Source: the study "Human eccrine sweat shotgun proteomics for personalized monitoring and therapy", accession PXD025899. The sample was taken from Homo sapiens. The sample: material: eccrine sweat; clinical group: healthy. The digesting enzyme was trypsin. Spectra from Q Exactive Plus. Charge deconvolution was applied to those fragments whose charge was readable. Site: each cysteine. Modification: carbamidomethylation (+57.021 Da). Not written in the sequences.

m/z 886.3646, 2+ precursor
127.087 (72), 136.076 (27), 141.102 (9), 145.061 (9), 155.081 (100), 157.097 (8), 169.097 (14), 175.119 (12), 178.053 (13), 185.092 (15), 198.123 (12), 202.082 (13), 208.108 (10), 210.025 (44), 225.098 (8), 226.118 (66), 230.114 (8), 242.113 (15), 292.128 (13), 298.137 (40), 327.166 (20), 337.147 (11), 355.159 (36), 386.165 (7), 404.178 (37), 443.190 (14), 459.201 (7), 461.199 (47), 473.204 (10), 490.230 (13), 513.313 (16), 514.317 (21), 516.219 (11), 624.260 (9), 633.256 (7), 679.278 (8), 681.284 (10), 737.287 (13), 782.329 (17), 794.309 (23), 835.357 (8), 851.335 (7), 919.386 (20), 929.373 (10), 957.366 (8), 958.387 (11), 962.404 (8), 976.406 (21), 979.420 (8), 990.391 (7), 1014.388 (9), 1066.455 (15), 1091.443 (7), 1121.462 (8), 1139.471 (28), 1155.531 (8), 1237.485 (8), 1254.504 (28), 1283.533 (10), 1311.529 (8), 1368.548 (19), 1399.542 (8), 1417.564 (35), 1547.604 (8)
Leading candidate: SRCNTSSGSESENSNR - 90%
Mods: only the fixed ones | Error: -2.3 ppm | Intensity explained: 16% | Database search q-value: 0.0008 | Protein match: Band 4.1-like protein 4A (EPB41L4A, Q9HCS5) | Observed mass: 1770.715 Da | Residues the ladder does not order: S1-C3, T5-S6, G8-S9, E10-E12, N13-N15
Annotated peaks: 175.119 -> y(1) +R, 490.230 -> y(4) +NSN, 835.357 -> y(7) +ESE, 979.420 -> y(9) +GS, 1066.455 -> y(10) +S, 1254.504 -> y(12) +TS, 1368.548 -> y(13) +N, 404.178 -> b(3) +SRC, 473.204 -> y(4)-NH3, 1237.485 -> y(12)-NH3, 386.165 -> b(3)-H2O, 919.386 -> b(9)-H2O